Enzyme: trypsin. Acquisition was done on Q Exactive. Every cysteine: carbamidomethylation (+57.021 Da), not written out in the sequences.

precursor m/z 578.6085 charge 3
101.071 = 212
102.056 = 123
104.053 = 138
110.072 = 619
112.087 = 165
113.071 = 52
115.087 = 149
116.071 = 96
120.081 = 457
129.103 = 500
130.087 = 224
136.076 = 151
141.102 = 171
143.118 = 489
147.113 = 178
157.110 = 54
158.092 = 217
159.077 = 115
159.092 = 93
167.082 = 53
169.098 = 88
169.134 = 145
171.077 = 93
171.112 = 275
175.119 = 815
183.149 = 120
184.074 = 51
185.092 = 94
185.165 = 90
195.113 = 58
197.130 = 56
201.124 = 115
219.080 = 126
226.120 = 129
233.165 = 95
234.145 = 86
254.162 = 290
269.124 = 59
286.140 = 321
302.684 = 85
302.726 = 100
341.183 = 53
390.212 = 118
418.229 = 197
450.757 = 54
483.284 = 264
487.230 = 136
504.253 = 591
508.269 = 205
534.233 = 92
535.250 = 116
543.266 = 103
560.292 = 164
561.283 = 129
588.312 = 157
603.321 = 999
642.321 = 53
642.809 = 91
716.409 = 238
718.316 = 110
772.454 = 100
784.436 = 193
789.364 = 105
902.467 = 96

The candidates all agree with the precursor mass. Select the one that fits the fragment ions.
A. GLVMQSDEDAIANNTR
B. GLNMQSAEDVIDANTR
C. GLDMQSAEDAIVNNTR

(C)
Matches among the b and y ions: 4 for A, 3 for B and 8 for C.

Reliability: near certain, 99%
Fragment assignments: y1 (175.119), y3 (390.212), y4 (504.253), y5 (603.321), y6 (716.409), y8 (902.467), b2 (171.112), b3 (286.140), y1-H2O (157.110), y1-NH3 (158.092), y4-NH3 (487.230), y10-NH3 2+ (543.266), a2 (143.118), imm(Q) (101.071), imm(E) (102.056), imm(M) (104.053), imm(R-NH3) (112.087)